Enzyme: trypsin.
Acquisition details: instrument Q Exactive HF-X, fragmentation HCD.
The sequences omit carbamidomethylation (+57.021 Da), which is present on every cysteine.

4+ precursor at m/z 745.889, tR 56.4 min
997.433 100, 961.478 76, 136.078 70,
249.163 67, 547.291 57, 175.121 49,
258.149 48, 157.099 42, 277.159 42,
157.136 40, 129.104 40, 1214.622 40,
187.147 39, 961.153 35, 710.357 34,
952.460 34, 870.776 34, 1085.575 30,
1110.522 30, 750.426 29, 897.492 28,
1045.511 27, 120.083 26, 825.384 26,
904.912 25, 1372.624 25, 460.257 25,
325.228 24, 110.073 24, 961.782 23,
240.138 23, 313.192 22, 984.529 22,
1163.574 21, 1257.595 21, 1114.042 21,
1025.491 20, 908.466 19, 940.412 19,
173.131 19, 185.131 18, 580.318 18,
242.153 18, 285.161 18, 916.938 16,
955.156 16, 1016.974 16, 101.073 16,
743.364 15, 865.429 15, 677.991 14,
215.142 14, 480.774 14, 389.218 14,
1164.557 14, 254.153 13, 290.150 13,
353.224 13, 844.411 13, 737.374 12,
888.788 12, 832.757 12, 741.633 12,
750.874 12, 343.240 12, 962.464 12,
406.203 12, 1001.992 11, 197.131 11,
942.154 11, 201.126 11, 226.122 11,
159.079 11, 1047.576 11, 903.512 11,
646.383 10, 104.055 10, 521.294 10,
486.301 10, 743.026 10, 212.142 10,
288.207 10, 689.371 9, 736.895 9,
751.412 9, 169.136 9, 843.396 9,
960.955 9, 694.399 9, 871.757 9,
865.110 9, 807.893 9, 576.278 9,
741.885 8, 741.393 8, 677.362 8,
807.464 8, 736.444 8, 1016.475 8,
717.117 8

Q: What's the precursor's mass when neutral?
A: Neutral mass: 2979.527 Da; formula: (m/z − 1.00728) × 4.

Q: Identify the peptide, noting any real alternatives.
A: VGTLNGIVHSVAFANKDFLGDDYSAVDR
Estimated probability: 0.99

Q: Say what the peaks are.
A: 110.073 is immonium H, 120.083 is immonium F, 129.104 is a2, 136.078 is immonium Y, 157.099 is b2, 159.079 is int(GT), 175.121 is y1, 187.147 is int(TL-CO), 197.131 is int(TL-H2O), 215.142 is int(TL), 240.138 is b3-H2O, 258.149 is b3, 285.161 is int(LNG), 290.150 is y2, 353.224 is b4-H2O, 389.218 is y3, 460.257 is y4, 480.774 is b10-H2O++, 547.291 is y5, 710.357 is y6, 736.444 is b8-H2O, 741.633 is precursor-NH3++++, 741.885 is precursor-NH3++++ M+1, 743.026 is y20+++, 743.364 is y20+++ M+1, 807.893 is y14++, 825.384 is y7, 832.757 is y23+++, 843.396 is y15++, 870.776 is y24+++, 908.466 is y25+++, 916.938 is y16++, 940.412 is y8, 942.154 is y26+++, 952.460 is y17++, 961.153 is y27+++, 961.478 is y27+++ M+1, 997.433 is y9, 1001.992 is y18++, 1045.511 is y19++, 1110.522 is y10, 1114.042 is y20++, 1163.574 is y21++, 1257.595 is y11, 1372.624 is y12